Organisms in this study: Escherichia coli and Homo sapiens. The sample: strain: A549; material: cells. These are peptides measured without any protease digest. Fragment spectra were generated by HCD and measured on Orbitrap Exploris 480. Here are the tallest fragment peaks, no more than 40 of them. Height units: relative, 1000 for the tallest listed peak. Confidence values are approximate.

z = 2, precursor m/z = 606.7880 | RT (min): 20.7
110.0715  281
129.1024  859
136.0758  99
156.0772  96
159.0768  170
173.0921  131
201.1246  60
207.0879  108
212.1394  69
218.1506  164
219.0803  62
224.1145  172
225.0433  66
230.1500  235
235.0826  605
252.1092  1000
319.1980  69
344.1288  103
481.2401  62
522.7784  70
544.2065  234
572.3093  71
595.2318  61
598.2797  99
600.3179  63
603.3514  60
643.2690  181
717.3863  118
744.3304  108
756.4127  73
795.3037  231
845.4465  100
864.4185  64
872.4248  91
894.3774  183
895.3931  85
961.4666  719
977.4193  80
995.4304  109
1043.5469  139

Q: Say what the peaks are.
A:
- 252.11: b2
- 961.47: y9
- 235.08: b2-NH3
- 110.07: immonium H
- 230.15: int. TK
- 544.21: int. PMDAE
- 795.30: b7
- 894.38: b8
- 224.11: a2
- 218.15: y2
- 995.43: b9
- 344.13: int. PMD
- 598.28: precursor-NH3++
- 977.42: b9-H2O
- 212.14: int. TK-H2O
- 319.20: y3
- 864.42: y8
- 481.24: y9++
- 595.23: b5
- 201.12: y2-NH3

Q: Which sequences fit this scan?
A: NHPMDAEVTKA
Confidence: 0.99

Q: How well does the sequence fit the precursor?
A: The calculated m/z is 606.7875, so the error is +0.8 ppm.

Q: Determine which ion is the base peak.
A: At m/z 252.1092 the ion is b2, which denotes the first 2 residues (NH), charge 1+.